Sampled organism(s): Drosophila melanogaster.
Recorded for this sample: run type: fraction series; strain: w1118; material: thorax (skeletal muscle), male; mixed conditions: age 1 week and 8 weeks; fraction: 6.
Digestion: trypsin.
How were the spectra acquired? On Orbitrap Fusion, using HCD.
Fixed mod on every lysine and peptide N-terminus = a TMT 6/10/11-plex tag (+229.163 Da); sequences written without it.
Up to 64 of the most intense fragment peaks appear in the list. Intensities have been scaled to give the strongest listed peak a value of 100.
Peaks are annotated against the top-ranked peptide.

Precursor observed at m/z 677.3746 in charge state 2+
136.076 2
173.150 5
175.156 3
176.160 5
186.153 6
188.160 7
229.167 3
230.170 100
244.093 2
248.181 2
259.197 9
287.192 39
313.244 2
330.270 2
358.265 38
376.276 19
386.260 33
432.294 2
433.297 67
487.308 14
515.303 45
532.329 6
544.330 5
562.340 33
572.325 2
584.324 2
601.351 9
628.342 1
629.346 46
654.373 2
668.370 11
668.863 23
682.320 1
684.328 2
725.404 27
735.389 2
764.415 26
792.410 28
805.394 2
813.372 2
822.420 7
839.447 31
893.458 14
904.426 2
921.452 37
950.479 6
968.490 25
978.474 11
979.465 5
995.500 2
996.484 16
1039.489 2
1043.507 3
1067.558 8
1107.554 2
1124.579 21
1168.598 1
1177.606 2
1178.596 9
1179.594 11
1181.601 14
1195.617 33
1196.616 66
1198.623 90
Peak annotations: 376.276 = y1 +K | 433.297 = y2 +G | 562.340 = y3 +E | 725.404 = y4 +Y | 839.447 = y5 +N | 968.490 = y6 +E | 1067.558 = y7 +V | 287.192 = b1 +G | 386.260 = b2 +V | 515.303 = b3 +E | 629.346 = b4 +N | 792.410 = b5 +Y | 921.452 = b6 +E | 978.474 = b7 +G | 544.330 = y3-18 | 822.420 = y5-17 | 950.479 = y6-18 | 904.426 = b6-17 | 259.197 = a1 | 358.265 = a2 | 487.308 = a3 | 601.351 = a4 | 764.415 = a5 | 893.458 = a6 | 668.370 = precursor-18(2+) | 668.863 = precursor-17(2+) | 244.093 = internal-EN | 136.076 = Imm-Y | 230.170 = tag ion
Sequence: GVENYEGK (99%)
Chemical formula: C54[13C]8H98N12[15N]2O19; Mass error: +0.3 ppm; Intensity explained: 68%; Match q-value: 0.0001; Measured neutral mass: 1352.735 Da; Order not fixed by the main ion series: none